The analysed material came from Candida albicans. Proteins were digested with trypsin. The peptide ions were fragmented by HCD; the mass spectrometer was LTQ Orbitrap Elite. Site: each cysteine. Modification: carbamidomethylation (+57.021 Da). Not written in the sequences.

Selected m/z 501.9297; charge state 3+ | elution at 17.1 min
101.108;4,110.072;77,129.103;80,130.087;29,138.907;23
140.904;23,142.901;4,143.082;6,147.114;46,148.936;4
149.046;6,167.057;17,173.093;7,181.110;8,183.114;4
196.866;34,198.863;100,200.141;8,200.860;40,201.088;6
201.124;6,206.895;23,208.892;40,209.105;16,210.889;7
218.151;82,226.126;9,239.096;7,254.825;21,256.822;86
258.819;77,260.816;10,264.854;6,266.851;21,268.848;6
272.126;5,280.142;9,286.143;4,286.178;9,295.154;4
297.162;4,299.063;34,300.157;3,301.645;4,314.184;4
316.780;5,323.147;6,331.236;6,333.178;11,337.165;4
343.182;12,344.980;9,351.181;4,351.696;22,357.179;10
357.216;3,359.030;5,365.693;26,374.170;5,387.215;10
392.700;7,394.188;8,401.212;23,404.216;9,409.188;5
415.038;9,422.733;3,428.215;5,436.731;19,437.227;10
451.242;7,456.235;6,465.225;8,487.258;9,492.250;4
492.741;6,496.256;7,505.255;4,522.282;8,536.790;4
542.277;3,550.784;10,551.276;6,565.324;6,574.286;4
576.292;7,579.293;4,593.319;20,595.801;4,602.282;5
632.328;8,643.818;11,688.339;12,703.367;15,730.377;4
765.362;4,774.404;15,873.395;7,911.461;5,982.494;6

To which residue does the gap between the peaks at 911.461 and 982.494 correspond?
For a gap of 71.033, the match is alanine (A), with residue mass 71.037.

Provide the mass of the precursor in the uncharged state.
1502.767 Da = 3 × (m/z − 1.00728).

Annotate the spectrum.
a1+ = 101.108, Imm-H = 110.072, y1-H2O+ = 129.103, y1-NH3+ = 130.087, y1+ = 147.114, y2-H2O+ = 200.141, y2-NH3+ = 201.124, y2+ = 218.151, b5++ = 226.126, internal AAE = 272.126, internal AHA = 280.142, internal VAD = 286.143, b7++ = 297.162, internal AEV = 300.157, b4+ = 314.184, internal GGAH = 323.147, y3+ = 333.178, internal GAHA = 337.165, y7-H2O++ = 343.182, internal AHAA = 351.181, b8-NH3++ = 357.179, b8++ = 365.693, b9-NH3++ = 392.700, b9++ = 401.212, y4+ = 404.216, internal HAAE = 409.188, b10-NH3++ = 428.215, b10++ = 436.731, b5+ = 451.242, y9++ = 456.235, b11-H2O++ = 492.250, b11-NH3++ = 492.741, precursor-NH3+++ = 496.256, b6-NH3+ = 505.255, b6+ = 522.282, b12-NH3++ = 542.277, b12++ = 550.784, a7+ = 565.324, b7-NH3+ = 576.292, b7+ = 593.319, y12++ = 595.801, y6+ = 632.328, b14++ = 643.818, y15++ = 688.339, y7+ = 703.367, b8+ = 730.377, y8+ = 774.404, y9+ = 911.461, y10+ = 982.494

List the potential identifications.
KGGAHAAHAAEVADAK, 99%

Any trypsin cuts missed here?
The count is 1, after K1.

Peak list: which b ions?
b4, b5, b6, b7, b8, b9, b10, b12 and b14.

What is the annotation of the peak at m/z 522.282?
mz=522.282; ion=b6+; description=the first 6 residues (KGGAHA), charge 1+